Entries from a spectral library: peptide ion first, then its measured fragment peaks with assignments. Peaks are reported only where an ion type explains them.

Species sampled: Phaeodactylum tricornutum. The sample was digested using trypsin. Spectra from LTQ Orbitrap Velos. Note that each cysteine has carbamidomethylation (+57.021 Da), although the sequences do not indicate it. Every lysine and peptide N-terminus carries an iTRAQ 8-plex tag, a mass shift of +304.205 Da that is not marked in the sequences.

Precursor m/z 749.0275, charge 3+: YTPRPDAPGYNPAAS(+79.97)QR
136.0750(26) "imm. Y"
175.1180(78) "y1"
303.1750(42) "y2"
306.1640(18) "y6-H3PO4^2"
411.7380(46) "b4^2"
468.2700(49) "b1"
517.7780(237) "b6^2"
553.2990(23) "b7^2"
569.3190(19) "b2"
611.3240(112) "y6-H3PO4"
630.3360(41) "b9^2"
716.3650(1000) "parent-H3PO4^3"
725.3640(20) "y7-H3PO4"
768.8880(87) "b11^2"
769.3850(95) "b11^2 13C"
789.8840(31) "y15-H3PO4^2"
817.4080(16) "b12^2"
840.4090(46) "y16-H3PO4^2"
852.9310(19) "b13^2"
853.4400(25) "b13^2 13C"
888.4410(28) "b14^2"
945.4610(19) "y9-H3PO4"
1042.5031(89) "y10-H3PO4"
1113.5420(171) "y11-H3PO4"
1325.6090(35) "y13-H3PO4"
1536.7939(21) "b11"
Conf.: high

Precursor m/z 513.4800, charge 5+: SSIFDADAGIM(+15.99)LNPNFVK
159.0760(29) "internal-DA-CO"
184.1080(29) "internal-NP-CO"
187.0710(62) "internal-DA"
212.1030(195) "internal-NP"
228.1330(29) "internal-LN"
233.1320(32) "internal-IM(+15.99)-CO"
235.1070(23) "internal-FD-CO"
261.1260(82) "internal-IM(+15.99)"
263.1020(126) "internal-FD"
275.6950(70) "y2^2"
302.0990(58) "internal-DAD"
318.1490(40) "internal-GIM(+15.99)"
359.1710(61) "internal-PNF"
375.1700(111) "internal-M(+15.99)LN"
392.2430(74) "b1"
449.1650(57) "internal-FDAD"
451.3150(1000) "y1"
454.7770(108) "y5^2"
461.2630(232) "b2-H2O"
479.2730(427) "b2"
550.3840(260) "y2"
574.3480(113) "b3-H2O"
592.3570(428) "b3"
697.4510(109) "y3"
739.4280(69) "b4"
854.4540(82) "b5"
908.5470(126) "y5"
1040.5129(57) "b7"
1168.5680(63) "b9"
Conf.: high

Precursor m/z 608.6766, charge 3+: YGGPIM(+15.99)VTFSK
305.2090(111) "intact tag"
348.1550(49) "internal-M(+15.99)VT"
358.1780(44) "internal-PIM(+15.99)"
440.2760(209) "a1"
451.3140(233) "y1"
468.2720(216) "b1"
525.2940(116) "b2"
538.3460(570) "y2"
582.3140(1000) "b3"
685.4120(353) "y3"
764.4520(190) "a5"
786.4620(289) "y4"
792.4500(656) "b5"
875.4830(77) "b6-CH4SO"
885.5290(118) "y5"
939.4820(259) "b6"
1139.5970(34) "b8"
Conf.: high

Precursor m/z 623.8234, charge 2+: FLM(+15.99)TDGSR
112.0870(117) "imm. R-NH3"
158.0920(219) "y1-NH3"
175.1180(531) "y1"
245.1220(108) "y2-NH3"
262.1460(53) "y2"
301.1630(55) "y3-H2O"
302.1450(96) "y3-NH3"
319.1710(1000) "y3"
417.1730(73) "y4-NH3"
424.2820(153) "a1"
434.1980(188) "y4"
452.2760(371) "b1"
518.2230(42) "y5-NH3"
535.2490(109) "y5"
565.3540(63) "b2"
618.2810(117) "y6-CH4SO"
731.3670(173) "y7-CH4SO"
Conf.: high

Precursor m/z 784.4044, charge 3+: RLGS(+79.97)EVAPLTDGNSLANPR
175.1180(121) "y1"
183.1480(342) "internal-PL-CO"
211.1430(194) "internal-PL"
255.1440(172) "y2-NH3"
272.1710(265) "y2"
350.7200(328) "b4-H3PO4^2"
415.2420(853) "b5-H3PO4^2"
457.2460(147) "y4"
464.2310(170) "b5^2"
464.7760(732) "b6-H3PO4^2"
500.3000(905) "b7-H3PO4^2"
513.7650(398) "b6^2"
548.8300(217) "b8-H3PO4^2"
549.2810(417) "b7^2"
570.3390(119) "y5"
605.3550(136) "b9-H3PO4^2"
618.8170(174) "y12-H2O^2"
627.8240(229) "y12^2"
657.3700(235) "y6"
713.3920(117) "b11-H3PO4^2"
751.7310(93) "parent-H3PO4^3"
771.4170(96) "y7"
828.4260(622) "y8"
829.4750(196) "b5-H3PO4"
928.5530(201) "b6-H3PO4"
943.4520(457) "y9"
999.5810(593) "b7-H3PO4"
1026.5200(105) "b6"
1044.5040(1000) "y10"
1097.5570(150) "b7"
1157.5861(327) "y11"
1254.6420(994) "y12"
1325.6570(190) "y13"
Conf.: high

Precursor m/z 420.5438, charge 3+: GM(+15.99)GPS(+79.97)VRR
112.0870(66) "imm. R-NH3"
175.1180(187) "y1"
215.6470(112) "y3^2"
298.6850(32) "y5-H3PO4^2"
327.1960(132) "y6-H3PO4^2"
362.2290(362) "b1"
387.8840(1000) "parent-H3PO4^3"
445.2680(82) "b2-CH4SO"
502.2890(80) "b3-CH4SO"
509.2670(38) "b2"
566.2860(56) "b3"
653.3810(35) "y6-H3PO4"
Conf.: high